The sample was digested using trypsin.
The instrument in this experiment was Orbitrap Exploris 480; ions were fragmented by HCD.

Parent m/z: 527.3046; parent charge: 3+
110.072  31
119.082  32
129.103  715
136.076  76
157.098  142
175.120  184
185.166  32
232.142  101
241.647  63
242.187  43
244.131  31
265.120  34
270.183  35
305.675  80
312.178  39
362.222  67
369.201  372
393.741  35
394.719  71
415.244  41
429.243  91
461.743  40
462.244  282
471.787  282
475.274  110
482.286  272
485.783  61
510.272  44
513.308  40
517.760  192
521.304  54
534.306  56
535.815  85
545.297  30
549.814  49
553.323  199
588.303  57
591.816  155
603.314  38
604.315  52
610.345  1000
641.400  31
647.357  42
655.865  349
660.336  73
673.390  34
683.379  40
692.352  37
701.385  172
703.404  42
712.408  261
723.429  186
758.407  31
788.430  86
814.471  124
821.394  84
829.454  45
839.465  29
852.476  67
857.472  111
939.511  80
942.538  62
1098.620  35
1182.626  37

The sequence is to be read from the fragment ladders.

The precursor's neutral mass is 1578.892 Da, given m/z 527.3046 and charge 3+.

y fragments, read from the C-terminus, starting with one water and one proton (19.018):
y1 175.120: +156.102 = R
y2 312.178: +137.058 = H
y3 369.201: +57.023 = G
y4 482.286: +113.085 = L/I
y5 553.323: +71.037 = A
y6 610.345: +57.022 = G
y7 723.429: +113.084 = L/I
y8 852.476: +129.047 = E
y9 939.511: +87.035 = S
y11 1182.626: +243.115 = maybe D + K, or G + W, or R + S; order not shown
Spacing between the final y ion and MH+: 397.27 = unidentified residues

Reading from the N-terminal end, the b series starts at a proton (1.007):
b? 157.098: +156.091 = maybe R, or G + V; order not shown
b? 270.183: +113.085 = L/I
b? 513.308: +243.125 = maybe D + K, or R + S; order not shown
b? 641.400: +128.092 = K
b? 857.472: +216.072 = maybe D + T, or E + S; order not shown
b? 1098.620: +241.148 = maybe L/I + Q; order not shown

From b 270.183, y 1182.626 and the neutral mass: 128.10 = K
From b 513.308, y 1182.626 and the neutral mass: 115.03 = D

Together the steps give (156.091 Da)LKDKSELGALGHR, with each open stretch written as its mass. L is written for L/I.

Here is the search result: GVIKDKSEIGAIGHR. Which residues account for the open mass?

156.091 Da is GV, whose residues add up to 156.090.
The peptide's calculated mass is 1578.884 Da.

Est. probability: 99%
Annotation: Imm-H at 110.07, a2 at 129.10, b2 at 157.10, y1 at 175.12, y4++ at 241.65, a3 at 242.19, int(KD) at 244.13, b3 at 270.18, y6++ at 305.68, y2 at 312.18, y7++ at 362.22, y3 at 369.20, b8++ at 429.24, y9-NH3++ at 461.74, y13+++ at 475.27, y4 at 482.29, b9++ at 485.78, b5 at 513.31, precursor-H2O+++ at 521.30, y10++ at 534.31, b11++ at 549.81, y5 at 553.32, y11++ at 591.82, y6 at 610.35, b6 at 641.40, y12-NH3++ at 647.36, y12++ at 655.87, b14++ at 703.40, y13++ at 712.41, y7 at 723.43, b8-H2O at 839.47, y8 at 852.48, b8 at 857.47, y9 at 939.51, b11 at 1098.62, y11 at 1182.63